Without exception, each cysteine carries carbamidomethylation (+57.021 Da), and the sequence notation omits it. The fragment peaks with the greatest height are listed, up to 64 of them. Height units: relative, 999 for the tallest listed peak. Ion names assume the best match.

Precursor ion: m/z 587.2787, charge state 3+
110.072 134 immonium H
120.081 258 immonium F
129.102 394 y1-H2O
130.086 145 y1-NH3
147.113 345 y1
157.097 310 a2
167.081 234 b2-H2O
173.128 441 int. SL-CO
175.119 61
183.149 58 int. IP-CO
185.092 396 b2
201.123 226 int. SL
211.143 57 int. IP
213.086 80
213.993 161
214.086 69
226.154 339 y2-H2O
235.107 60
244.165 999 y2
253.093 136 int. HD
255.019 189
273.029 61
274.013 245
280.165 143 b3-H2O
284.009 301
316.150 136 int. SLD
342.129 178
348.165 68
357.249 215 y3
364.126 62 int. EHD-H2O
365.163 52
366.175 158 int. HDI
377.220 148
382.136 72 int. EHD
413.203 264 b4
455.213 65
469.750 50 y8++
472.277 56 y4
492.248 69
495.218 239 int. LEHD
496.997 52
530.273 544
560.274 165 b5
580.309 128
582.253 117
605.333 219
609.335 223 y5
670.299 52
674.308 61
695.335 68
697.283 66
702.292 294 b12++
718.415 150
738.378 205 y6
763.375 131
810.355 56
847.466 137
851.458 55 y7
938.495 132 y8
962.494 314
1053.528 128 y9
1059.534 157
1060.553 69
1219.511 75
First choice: PSLDFM[Oxidation]DSLEHDIPK
Assignment confidence: firm
Mods: oxidation on M6; Elemental formula: C77H118N18O27S; Monoisotopic mass: 1758.8135 Da; Matched intensity: 63%; Bond coverage: 12 of 14; Protein match: Radial spoke head protein 9 homolog (RSPH9, Q9H1X1); Location: 209-223; Taxon: Homo sapiens; Order not fixed by the main ion series: P1-S2, L3-D4

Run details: Organism: Homo sapiens. Fragmentation was carried out by HCD.